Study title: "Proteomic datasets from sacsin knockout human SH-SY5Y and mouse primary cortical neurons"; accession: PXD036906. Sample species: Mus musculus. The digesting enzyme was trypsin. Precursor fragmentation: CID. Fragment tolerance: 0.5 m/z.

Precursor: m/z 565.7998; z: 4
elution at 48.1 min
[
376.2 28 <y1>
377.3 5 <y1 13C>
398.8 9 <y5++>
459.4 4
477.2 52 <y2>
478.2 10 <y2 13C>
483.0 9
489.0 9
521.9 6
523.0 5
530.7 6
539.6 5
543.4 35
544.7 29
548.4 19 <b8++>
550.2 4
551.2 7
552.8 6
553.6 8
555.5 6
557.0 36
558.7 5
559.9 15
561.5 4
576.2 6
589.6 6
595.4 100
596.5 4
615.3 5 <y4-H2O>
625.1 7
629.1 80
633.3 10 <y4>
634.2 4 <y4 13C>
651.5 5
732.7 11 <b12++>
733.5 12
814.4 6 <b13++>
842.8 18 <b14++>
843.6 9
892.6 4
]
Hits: {"(tmt)-GVHAEEGWPNSAYGVTK(tmt)": 0.99}
PTMs: a TMT 6/10/11-plex tag on the N-terminus and a TMT 6/10/11-plex tag on K17
Chemical formula: C96[13C]8H156N24[15N]2O30
Calculated monoisotopic mass: 2259.1690 Da
Precursor mass error: +0.5 ppm
Backbone bonds with an ion: 6 of 16
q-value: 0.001
Protein match: Carbonyl reductase [NADPH] 1 (Cbr1, P48758)
Position in protein: 182-198
Species: Mus musculus
Neutral mass: 2259.170 Da